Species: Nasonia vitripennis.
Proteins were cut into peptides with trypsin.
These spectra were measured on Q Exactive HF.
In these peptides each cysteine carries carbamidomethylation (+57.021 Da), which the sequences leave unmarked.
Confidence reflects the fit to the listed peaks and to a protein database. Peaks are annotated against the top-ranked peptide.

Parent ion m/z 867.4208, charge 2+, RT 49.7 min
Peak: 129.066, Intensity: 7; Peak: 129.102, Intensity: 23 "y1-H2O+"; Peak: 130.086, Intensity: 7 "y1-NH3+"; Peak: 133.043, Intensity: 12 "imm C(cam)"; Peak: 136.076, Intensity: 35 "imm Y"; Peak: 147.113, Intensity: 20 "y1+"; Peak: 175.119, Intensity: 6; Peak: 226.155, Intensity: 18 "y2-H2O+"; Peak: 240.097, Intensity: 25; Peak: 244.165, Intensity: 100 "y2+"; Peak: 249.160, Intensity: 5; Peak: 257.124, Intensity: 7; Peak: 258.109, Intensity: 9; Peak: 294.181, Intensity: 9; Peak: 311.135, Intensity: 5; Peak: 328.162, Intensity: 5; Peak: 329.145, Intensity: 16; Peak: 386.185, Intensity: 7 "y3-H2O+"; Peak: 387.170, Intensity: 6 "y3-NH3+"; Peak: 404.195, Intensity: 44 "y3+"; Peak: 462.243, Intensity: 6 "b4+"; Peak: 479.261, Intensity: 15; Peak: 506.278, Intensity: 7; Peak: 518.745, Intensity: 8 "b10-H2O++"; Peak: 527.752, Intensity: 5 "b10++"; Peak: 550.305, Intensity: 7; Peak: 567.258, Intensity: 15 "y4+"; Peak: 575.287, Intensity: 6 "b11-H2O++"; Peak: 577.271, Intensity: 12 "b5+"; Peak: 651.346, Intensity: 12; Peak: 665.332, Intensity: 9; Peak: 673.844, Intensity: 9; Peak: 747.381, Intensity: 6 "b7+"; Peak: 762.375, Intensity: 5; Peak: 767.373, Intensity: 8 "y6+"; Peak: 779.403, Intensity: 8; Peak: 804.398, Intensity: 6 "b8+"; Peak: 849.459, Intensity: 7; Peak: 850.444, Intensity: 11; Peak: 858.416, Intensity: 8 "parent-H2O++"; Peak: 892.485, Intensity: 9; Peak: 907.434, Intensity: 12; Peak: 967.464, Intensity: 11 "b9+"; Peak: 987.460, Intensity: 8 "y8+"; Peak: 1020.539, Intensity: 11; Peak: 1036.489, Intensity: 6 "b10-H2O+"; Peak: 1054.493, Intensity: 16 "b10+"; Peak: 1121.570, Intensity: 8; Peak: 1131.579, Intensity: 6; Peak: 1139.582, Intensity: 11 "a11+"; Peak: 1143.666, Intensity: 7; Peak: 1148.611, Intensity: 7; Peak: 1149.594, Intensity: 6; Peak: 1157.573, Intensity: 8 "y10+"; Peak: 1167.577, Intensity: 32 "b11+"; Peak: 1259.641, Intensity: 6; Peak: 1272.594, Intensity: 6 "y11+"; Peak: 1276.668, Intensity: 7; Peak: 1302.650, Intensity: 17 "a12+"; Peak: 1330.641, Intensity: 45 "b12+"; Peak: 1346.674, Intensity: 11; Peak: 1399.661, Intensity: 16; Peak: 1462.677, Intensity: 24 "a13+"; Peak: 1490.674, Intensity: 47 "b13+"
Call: AAYRDGLGYSLYCPK, probability 0.99
Modifications: only the fixed ones | Chemical formula: C78H116N20O23S | Calculated monoisotopic mass: 1732.8243 Da | Mass error: +1.6 ppm | Intensity explained: 67% | Bond coverage: 10 of 14 | Measured neutral mass: 1732.827 Da | Order not shown by the fragments: A1-R4, G6-L7